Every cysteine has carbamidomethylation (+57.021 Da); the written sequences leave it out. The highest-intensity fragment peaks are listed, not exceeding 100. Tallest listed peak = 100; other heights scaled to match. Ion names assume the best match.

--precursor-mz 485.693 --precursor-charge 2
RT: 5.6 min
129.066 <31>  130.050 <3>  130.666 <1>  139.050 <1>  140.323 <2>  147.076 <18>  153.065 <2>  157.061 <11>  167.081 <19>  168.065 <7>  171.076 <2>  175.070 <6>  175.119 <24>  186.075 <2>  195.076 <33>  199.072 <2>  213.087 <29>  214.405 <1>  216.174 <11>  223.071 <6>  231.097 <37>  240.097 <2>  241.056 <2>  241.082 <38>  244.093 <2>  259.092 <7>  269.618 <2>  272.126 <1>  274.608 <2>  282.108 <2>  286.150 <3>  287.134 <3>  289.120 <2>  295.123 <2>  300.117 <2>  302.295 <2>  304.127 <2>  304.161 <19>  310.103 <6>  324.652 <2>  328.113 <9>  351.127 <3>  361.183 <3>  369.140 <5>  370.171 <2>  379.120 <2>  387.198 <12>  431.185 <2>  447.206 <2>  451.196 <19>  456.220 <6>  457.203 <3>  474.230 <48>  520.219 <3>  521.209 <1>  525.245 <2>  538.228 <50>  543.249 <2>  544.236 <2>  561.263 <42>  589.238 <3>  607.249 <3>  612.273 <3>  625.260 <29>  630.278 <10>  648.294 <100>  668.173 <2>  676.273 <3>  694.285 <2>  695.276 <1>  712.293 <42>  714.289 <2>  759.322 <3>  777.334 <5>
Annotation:
175.12,y1+
304.16,y2+
451.20,y3+
538.23,y4+
269.62,y4++
625.26,y5+
712.29,y6+
259.09,b2+
286.15,y2-H2O+
287.13,y2-NH3+
387.20,y3-CH4SO+
474.23,y4-CH4SO+
520.22,y4-H2O+
561.26,y5-CH4SO+
607.25,y5-H2O+
304.13,y5-H2O++
648.29,y6-CH4SO+
694.29,y6-H2O+
777.33,y7-CH4SO+
241.08,b2-H2O+
328.11,b3-H2O+
231.10,a2+
Rank 1: EESSSM(ox)ER (confidence 99%)
PTMs: oxidation on M6
Taxon: Mus musculus
Order taken from the database: none

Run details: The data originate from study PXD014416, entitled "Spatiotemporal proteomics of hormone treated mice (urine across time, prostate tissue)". Derived from Mus musculus. Experimental condition: material: urine; treatment: untreated (before hormone pellet); time: 0 weeks. For digestion, trypsin was used. MS2 spectra: HCD, acquired on Q Exactive.